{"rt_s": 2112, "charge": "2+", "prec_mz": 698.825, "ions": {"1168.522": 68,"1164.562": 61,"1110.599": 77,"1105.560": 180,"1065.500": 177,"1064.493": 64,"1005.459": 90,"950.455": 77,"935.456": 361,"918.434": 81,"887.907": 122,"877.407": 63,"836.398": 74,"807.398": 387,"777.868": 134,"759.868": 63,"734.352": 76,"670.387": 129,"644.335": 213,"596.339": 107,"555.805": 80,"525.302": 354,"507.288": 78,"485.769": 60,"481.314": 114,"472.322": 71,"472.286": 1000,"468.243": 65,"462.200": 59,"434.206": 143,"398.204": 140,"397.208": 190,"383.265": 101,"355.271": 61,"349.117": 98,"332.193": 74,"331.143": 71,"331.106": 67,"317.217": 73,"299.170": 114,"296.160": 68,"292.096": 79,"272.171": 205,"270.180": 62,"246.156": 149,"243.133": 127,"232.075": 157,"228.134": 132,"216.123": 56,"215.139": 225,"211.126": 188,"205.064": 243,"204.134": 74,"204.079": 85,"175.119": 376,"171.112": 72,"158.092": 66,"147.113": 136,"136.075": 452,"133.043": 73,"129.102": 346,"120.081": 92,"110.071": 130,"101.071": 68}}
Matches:
* M(ox)GSGIQYGDPSLR, 90%
Calculated mass: 1395.6453 Da; Order not shown by the fragments: M1-G2, G8-D9, P10-L12
Assignments: 101.071 imm Q, 136.075 imm Y, 158.092 y1-NH3, 175.119 y1, 205.064 b2, 292.096 b3, 299.170 internal GIQ, 331.106 b4-H2O, 349.117 b4, 398.204 b5-CH4SO, 434.206 a5, 462.200 b5, 472.286 y4, 644.335 y6, 807.398 y7, 918.434 y8-NH3, 935.456 y8, 1105.560 y10

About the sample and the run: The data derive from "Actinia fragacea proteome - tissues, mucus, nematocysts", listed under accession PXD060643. This sample is of Actinia fragacea origin. Conditions of this sample: material: nematocysts; extract: SDT buffer protein extract, trypsin digest. The sample was digested using trypsin. Analysis was carried out on Q Exactive HF.